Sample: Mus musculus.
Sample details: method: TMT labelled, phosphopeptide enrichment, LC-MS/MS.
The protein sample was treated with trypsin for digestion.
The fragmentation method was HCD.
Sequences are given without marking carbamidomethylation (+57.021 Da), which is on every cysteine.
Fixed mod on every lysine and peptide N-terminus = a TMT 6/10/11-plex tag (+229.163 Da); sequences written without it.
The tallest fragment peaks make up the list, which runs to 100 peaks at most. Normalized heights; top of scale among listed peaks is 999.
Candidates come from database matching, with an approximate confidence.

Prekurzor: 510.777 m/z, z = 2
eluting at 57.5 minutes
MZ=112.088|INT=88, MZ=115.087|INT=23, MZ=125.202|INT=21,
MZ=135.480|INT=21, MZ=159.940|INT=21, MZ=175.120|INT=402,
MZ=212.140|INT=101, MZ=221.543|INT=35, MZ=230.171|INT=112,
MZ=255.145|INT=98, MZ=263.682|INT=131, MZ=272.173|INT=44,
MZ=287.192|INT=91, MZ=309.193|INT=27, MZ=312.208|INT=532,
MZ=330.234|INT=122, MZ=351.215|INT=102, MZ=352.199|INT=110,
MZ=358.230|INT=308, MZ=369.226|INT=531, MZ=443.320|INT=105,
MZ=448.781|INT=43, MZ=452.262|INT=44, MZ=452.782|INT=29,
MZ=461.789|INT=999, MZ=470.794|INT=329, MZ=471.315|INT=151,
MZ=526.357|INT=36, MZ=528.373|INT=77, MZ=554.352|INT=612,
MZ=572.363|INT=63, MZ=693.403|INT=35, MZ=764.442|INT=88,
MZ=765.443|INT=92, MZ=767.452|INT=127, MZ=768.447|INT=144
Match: GAIT[Phospho]PPR, probability 99%
Calculated mass: 1019.5368 Da | Protein match: Diacylglycerol kinase beta (Dgkb, Q6NS52) | Neutral mass: 1019.539 Da | Order taken from the database: none
Explained peaks:
y1 175.120
y2 272.173
y3 369.226
b1 287.192
b2 358.230
b3 471.315
y2-NH3 255.145
y3-H2O 351.215
y3-NH3 352.199
y4-H3PO4 452.262
b4-H3PO4 554.352
a2 330.234
a3 443.320
parent-H3PO4(2+) 461.789
imm R-NH3 112.088
intact tag 230.171